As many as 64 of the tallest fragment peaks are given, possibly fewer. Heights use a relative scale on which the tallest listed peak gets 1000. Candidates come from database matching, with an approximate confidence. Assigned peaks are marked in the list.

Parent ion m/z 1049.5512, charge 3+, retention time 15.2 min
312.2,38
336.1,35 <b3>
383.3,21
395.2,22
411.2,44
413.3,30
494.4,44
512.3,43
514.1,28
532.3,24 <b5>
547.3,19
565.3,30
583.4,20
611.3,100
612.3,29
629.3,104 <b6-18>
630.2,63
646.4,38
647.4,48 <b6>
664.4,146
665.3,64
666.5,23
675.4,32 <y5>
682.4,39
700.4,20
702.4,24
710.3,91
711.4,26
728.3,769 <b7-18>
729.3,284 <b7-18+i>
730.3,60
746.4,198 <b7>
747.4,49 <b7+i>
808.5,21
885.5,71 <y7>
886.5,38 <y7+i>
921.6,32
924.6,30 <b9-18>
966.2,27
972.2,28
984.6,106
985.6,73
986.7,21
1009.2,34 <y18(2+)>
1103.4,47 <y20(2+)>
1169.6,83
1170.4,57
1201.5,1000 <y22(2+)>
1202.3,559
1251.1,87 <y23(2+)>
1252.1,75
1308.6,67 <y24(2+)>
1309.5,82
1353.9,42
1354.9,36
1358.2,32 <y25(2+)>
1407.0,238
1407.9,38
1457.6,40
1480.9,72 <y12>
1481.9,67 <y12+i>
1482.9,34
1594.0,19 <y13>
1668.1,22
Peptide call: SM[Oxidation]TPVDVPVTSPAAAILPVHVYPLPQQM[Oxidation]R 90%
Modifications: oxidation on M2 and oxidation on M28
Chemical formula: C141H228N36O41S2
Monoisotopic mass: 3145.6304 Da
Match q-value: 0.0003
From protein: Caprin family member 2 (Caprin2, A0ABK0M449)
Protein's organism: Rattus norvegicus
Observed mass: 3145.632 Da
Order taken from the database: S1-T3, P8-V9, T10-S11, P12-I16, P18-Y22, P23-L24, P25-R29

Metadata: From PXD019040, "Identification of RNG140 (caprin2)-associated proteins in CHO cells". Material from Rattus norvegicus was analysed. Recorded for this sample: strain: CHO; material: cells; genotype: stable expression of RNG140-GFP; treatment: anti-GFP immunoprecipitation; extract: immunoprecipitate, in-gel trypsin digest. Proteins were subjected to digestion with trypsin. MS instrument: LTQ Orbitrap Elite. MS2 resolution: low (0.5 m/z tolerance).